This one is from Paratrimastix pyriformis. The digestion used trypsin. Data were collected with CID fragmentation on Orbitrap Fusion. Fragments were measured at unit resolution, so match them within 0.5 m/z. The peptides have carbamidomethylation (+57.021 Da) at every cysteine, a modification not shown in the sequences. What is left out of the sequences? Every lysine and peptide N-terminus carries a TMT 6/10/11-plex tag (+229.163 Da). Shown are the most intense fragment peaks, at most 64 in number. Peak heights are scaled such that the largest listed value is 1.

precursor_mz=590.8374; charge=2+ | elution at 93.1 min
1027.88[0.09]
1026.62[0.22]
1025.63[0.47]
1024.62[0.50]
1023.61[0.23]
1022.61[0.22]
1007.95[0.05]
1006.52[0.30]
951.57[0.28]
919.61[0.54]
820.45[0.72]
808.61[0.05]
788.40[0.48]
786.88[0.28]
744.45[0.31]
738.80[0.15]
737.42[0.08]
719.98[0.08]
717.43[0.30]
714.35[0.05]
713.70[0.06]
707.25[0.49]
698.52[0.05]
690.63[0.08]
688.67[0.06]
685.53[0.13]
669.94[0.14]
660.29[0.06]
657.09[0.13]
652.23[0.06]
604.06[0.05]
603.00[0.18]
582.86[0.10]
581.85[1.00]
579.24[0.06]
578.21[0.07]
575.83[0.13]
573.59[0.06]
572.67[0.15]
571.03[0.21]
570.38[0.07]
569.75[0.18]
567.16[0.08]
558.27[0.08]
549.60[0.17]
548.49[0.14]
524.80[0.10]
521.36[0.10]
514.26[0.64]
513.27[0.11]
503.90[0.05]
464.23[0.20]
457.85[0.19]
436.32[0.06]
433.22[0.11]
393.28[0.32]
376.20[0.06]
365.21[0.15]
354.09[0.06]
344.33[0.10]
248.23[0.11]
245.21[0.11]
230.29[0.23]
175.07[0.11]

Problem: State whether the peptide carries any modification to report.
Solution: None to report.

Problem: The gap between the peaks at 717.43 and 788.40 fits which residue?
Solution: The residue mass of alanine (A) is 71.04, which matches the gap of 70.97.

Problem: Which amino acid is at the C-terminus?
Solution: It is arginine (R).

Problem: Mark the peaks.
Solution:
* 175.07 = y1
* 660.29 = y5
* 717.43 = y6
* 788.40 = y7
* 393.28 = b1
* 464.23 = b2
* 521.36 = b3
* 707.25 = b4
* 820.45 = b5
* 919.61 = b6
* 1006.52 = b7
* 365.21 = a1
* 436.32 = a2
* 581.85 = precursor-H2O++

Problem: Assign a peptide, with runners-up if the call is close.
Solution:
1. YAGWIVSR	secure, 99%